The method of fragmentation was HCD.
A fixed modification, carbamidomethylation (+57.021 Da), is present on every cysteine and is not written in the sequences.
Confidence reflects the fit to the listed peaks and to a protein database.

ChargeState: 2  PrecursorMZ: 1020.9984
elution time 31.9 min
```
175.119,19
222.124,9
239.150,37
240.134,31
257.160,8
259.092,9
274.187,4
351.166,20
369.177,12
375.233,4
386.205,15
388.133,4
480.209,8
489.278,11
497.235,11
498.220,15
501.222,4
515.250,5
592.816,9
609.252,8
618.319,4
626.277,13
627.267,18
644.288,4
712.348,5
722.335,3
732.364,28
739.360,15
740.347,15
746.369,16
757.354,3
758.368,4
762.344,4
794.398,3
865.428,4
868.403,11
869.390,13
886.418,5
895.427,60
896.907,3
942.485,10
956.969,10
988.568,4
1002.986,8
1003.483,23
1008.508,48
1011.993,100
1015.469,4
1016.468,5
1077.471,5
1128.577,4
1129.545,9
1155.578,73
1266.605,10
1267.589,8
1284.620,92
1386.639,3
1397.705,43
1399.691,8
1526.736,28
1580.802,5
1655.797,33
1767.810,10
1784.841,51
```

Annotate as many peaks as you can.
{"175.119": "y1", "274.187": "y2", "375.233": "y3", "489.278": "y4", "618.319": "y5", "732.364": "y6", "895.427": "y7", "1008.508": "y8", "1155.578": "y9", "1284.620": "y10", "1397.705": "y11", "1526.736": "y12", "1655.797": "y13", "1784.841": "y14", "956.969": "y15²⁺", "257.160": "b2", "386.205": "b3", "515.250": "b4", "644.288": "b5", "886.418": "b7", "712.348": "b11²⁺", "1767.810": "b14", "1266.605": "y10-H2O", "1267.589": "y10-NH3", "239.150": "b2-H2O", "240.134": "b2-NH3", "369.177": "b3-NH3", "497.235": "b4-H2O", "498.220": "b4-NH3", "626.277": "b5-H2O", "627.267": "b5-NH3", "739.360": "b6-H2O", "740.347": "b6-NH3", "868.403": "b7-H2O", "869.390": "b7-NH3", "1015.469": "b8-H2O", "1016.468": "b8-NH3", "1129.545": "b9-NH3", "1011.993": "precursor-H2O²⁺", "259.092": "internal EE", "388.133": "internal EEE", "501.222": "internal EEEI"}

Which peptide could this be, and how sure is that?
QKEEEIEFLYNENTVR - very strong, 99%